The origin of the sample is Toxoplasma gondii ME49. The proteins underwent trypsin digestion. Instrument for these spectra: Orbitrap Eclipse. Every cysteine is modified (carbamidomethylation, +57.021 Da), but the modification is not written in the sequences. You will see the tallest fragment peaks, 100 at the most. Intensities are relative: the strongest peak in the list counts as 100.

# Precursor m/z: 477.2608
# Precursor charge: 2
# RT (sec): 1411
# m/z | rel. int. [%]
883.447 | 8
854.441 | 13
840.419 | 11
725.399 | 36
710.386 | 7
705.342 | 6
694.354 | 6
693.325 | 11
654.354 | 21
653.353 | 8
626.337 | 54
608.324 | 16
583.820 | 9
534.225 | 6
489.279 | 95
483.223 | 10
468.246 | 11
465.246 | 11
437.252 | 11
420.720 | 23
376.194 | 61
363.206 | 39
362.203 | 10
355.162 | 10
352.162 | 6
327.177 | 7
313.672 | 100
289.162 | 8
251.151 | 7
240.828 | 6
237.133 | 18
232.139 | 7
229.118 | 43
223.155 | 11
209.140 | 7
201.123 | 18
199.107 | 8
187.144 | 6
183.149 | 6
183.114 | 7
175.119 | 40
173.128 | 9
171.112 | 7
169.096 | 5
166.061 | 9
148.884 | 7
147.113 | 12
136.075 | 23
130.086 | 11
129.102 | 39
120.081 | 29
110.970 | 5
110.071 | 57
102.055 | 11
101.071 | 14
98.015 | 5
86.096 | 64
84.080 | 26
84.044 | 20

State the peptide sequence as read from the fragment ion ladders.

From precursor m/z 477.2608 and charge 2+, the neutral mass comes to 952.507 Da.

From the C-terminus, the y series, with water plus one proton (19.018) as its origin:
y1 175.119: +156.101 = R
y2 232.139: +57.020 = G
y3 289.162: +57.023 = G
y4 376.194: +87.032 = S
y5 489.279: +113.085 = L/I
y6 626.337: +137.058 = H
y7 725.399: +99.062 = V
Last y ion to MH+: 228.12 = a gap that may be D + L/I, or E + V (this step gives no order)

b ions read from the N-terminal end; the starting point is a proton (1.007):
b2 229.118: +228.111 = a gap that may be D + L/I, or E + V, or M + P (this step gives no order)
b4 465.246: +236.128 = a gap that may be H + V (this step gives no order)

Result: (228.111 Da)VHLSGGR, incomplete where a mass is shown. L stands for leucine or isoleucine, which have the same mass.

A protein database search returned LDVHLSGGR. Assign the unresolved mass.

228.111 Da is LD, whose residues add up to 228.111.
Calculated mass 952.509 Da; observed 952.507 Da.

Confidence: 99%
Peak assignments:
| m/z | ion |
|---|---|
| 86.096 | L/I immonium |
| 110.071 | H immonium |
| 175.119 | y1 |
| 201.123 | a2 |
| 209.140 | internal-VH-28 |
| 223.155 | internal-HL-28 |
| 229.118 | b2 |
| 232.139 | y2 |
| 237.133 | internal-VH |
| 251.151 | internal-HL |
| 289.162 | y3 |
| 313.672 | y6^2 |
| 352.162 | internal-DVH |
| 363.206 | y7^2 |
| 376.194 | y4 |
| 420.720 | y8^2 |
| 437.252 | a4 |
| 465.246 | b4 |
| 489.279 | y5 |
| 608.324 | y6-18 |
| 626.337 | y6 |
| 725.399 | y7 |